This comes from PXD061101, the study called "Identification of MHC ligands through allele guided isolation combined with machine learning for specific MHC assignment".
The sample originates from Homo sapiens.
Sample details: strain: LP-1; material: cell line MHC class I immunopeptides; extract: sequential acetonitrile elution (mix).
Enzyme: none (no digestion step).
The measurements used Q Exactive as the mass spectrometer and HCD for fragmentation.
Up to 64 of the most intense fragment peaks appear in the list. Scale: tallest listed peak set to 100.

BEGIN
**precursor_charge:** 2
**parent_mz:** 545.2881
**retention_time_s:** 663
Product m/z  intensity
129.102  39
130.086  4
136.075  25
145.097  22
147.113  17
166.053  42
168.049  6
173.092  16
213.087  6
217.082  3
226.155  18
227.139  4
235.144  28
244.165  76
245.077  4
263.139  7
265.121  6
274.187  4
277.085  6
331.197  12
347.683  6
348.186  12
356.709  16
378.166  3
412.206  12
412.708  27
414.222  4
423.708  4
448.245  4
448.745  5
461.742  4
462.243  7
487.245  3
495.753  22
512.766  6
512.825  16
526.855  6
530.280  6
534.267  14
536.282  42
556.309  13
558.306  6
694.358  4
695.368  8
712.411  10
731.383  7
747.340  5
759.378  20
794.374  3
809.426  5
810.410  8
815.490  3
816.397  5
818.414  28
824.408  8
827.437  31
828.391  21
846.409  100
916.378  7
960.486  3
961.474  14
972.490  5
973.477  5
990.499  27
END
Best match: VYDRPGASPK
Est. probability: 99%
Runners-up: n/a
Modifications: none; Mass error: +0.2 ppm; Bond coverage: 7 of 9; From protein: Nuclear pore complex protein Nup160 (NUP160, Q12769); Precursor neutral mass: 1088.562 Da; Order taken from the database: P5-A7
Ions assigned:
  129.102 y1-18
  130.086 y1-17
  136.075 Y immonium
  147.113 y1
  226.155 y2-18
  227.139 y2-17
  235.144 a2
  244.165 y2
  263.139 b2
  331.197 y3
  356.709 y7(2+)
  378.166 b3
  414.222 y8(2+)
  423.708 b8(2+)
  487.245 y9-17(2+)
  495.753 y9(2+)
  534.267 b4
  536.282 prec-18(2+)
  556.309 y6
  712.411 y7
  731.383 a7
  759.378 b7
  809.426 y8-18
  810.410 y8-17
  818.414 a8
  827.437 y8
  846.409 b8
  972.490 y9-18
  973.477 y9-17
  990.499 y9